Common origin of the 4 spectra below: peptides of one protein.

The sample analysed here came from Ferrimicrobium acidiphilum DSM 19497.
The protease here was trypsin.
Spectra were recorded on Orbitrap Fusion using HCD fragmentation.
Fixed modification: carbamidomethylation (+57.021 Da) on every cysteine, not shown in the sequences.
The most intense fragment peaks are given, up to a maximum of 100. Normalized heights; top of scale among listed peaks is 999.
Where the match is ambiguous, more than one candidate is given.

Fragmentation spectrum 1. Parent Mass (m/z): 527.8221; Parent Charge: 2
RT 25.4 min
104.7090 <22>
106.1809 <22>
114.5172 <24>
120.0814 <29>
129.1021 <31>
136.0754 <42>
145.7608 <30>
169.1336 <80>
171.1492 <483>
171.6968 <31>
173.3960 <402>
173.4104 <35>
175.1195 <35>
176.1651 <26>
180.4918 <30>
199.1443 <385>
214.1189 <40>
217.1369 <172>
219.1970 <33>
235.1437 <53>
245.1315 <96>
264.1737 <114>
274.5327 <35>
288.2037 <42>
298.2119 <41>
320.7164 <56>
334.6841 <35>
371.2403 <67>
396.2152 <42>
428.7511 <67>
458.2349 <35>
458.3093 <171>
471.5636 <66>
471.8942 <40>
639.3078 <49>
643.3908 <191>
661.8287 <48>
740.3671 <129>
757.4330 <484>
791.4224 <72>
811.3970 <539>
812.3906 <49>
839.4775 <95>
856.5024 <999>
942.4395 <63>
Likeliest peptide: VVVNNAGILR 99%
Identified fragments:
171.1492  a_2
175.1195  y_1
199.1443  b_2
214.1189  int. VN
288.2037  y_2
298.2119  b_3
428.7511  y_8²⁺
458.3093  y_4
643.3908  y_6
757.4330  y_7
839.4775  y_8-NH3
856.5024  y_8

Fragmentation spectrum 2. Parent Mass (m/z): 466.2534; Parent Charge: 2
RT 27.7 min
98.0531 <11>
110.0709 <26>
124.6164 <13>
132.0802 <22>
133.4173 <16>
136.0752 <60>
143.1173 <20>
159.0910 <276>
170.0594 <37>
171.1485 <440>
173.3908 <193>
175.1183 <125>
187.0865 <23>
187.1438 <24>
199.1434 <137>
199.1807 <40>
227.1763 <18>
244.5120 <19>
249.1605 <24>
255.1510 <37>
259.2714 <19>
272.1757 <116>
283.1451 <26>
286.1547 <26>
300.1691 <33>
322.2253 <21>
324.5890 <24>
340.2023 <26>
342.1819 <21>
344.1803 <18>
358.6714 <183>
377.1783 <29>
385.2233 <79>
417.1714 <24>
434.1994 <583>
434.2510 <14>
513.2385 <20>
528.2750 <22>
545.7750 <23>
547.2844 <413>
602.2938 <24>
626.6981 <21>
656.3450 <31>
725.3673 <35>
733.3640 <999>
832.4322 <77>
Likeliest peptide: VVWLGSDR 99%
Identified fragments:
159.0910  imm. W
171.1485  a_2
175.1183  y_1
199.1434  b_2
272.1757  int. WL-CO
286.1547  int. VW
300.1691  int. WL
358.6714  y_6-NH3²⁺
377.1783  y_3
385.2233  b_3
417.1714  y_4-NH3
434.1994  y_4
547.2844  y_5
733.3640  y_6
832.4322  y_7

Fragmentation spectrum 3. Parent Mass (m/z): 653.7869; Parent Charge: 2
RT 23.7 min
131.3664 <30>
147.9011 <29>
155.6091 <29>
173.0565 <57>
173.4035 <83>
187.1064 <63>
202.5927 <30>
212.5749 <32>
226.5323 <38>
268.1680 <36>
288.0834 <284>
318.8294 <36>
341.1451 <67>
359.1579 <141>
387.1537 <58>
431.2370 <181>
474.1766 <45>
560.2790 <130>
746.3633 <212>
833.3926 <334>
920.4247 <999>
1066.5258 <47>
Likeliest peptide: GDDVSSWEGAQR 99%
Identified fragments:
173.0565  b_2
187.1064  int. VS
288.0834  b_3
359.1579  a_4
387.1537  b_4
431.2370  y_4
560.2790  y_5
746.3633  y_6
833.3926  y_7
920.4247  y_8

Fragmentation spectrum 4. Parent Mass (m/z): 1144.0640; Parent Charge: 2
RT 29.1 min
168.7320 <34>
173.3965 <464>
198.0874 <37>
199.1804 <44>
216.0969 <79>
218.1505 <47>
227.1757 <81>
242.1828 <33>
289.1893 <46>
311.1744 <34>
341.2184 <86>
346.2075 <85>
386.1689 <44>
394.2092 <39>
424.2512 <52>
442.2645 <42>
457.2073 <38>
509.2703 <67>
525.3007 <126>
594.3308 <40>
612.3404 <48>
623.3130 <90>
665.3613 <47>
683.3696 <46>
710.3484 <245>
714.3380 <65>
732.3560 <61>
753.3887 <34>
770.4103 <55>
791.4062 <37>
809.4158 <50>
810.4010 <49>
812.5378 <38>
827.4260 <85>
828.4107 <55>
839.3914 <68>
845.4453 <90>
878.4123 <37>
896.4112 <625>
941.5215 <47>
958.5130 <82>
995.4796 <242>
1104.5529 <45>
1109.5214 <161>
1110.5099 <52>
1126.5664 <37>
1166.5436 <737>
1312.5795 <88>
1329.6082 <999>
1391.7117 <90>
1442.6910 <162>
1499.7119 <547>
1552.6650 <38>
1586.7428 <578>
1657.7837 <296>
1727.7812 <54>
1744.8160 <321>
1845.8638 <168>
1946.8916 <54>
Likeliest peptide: IINTTSASGIYGNVGQ[Deamidated]SNYGAAK 99%
Identified fragments:
198.0874  int. NT-H2O
199.1804  a_2
216.0969  int. NT
218.1505  y_2
227.1757  b_2
289.1893  y_3
341.2184  b_3
346.2075  y_4
424.2512  b_4-H2O
442.2645  b_4
509.2703  y_5
525.3007  b_5-H2O
612.3404  b_6-H2O
623.3130  y_6
683.3696  b_7-H2O
710.3484  y_7
770.4103  b_8-H2O
827.4260  b_9-H2O
828.4107  b_9-NH3
839.3914  y_8
896.4112  y_9
958.5130  b_10
995.4796  y_10
1104.5529  b_11-NH3
1109.5214  y_11
1166.5436  y_12
1312.5795  y_13-NH3
1329.6082  y_13
1391.7117  b_14
1442.6910  y_14
1499.7119  y_15
1586.7428  y_16
1657.7837  y_17
1727.7812  y_18-NH3
1744.8160  y_18
1845.8638  y_19

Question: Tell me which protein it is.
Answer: Putative short-chain type dehydrogenase/reductase (FEAC_14920, A0A0D8FTW6).

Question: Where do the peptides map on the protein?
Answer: GDDVSSWEGAQR (71-82), VVVNNAGILR (96-105), IINTTSASGIYGNVGQSNYGAAK (153-175), VVWLGSDR (234-241).

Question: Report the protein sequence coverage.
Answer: 53 out of 304 residues (17%).